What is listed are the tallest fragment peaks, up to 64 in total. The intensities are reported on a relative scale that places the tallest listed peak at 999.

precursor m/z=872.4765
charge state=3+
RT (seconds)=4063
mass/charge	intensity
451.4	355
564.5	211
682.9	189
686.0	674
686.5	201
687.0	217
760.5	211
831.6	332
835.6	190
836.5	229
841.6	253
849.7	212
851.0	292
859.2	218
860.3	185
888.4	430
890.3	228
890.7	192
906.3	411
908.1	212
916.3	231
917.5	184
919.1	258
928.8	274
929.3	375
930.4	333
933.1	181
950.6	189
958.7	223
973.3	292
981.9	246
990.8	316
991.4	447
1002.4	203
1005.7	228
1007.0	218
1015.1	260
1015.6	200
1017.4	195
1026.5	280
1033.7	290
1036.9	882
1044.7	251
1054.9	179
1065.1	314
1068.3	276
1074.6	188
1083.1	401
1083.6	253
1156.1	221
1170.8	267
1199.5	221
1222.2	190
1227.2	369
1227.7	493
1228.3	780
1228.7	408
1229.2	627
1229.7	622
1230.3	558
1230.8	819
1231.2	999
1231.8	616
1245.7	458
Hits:
1) (tmtpro)-YMC(cam)ENQDSISSK(tmtpro)LK(tmtpro), near certain
Formula: C94[13C]21H190N22[15N]6O35S2
Error: +6.1 ppm
Backbone bonds with an ion: 7 of 13
Order taken from the database: Y1-C3, Q6-D7, S8-I9, S10-K12
Peak annotations: 451.4 y1 | 564.5 y2 | 1170.8 y5 | 686.0 y7 2+ | 929.3 y11 2+ | 888.4 b4 | 1002.4 b5 | 1245.7 b7 | 1026.5 b12 2+ | 1083.1 b13 2+

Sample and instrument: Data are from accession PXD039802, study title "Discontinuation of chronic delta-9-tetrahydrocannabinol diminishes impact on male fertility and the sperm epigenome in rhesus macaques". The specimen is from Macaca mulatta. The sample: run type: fraction series; material: seminal fluid; mixed conditions: pre-THC, moderate THC, heavy THC and post-discontinuation samples plus pooled reference. The sample was digested using trypsin. Measurements were performed with Orbitrap Fusion as the instrument. Expect fragment mass errors of up to 0.5 m/z.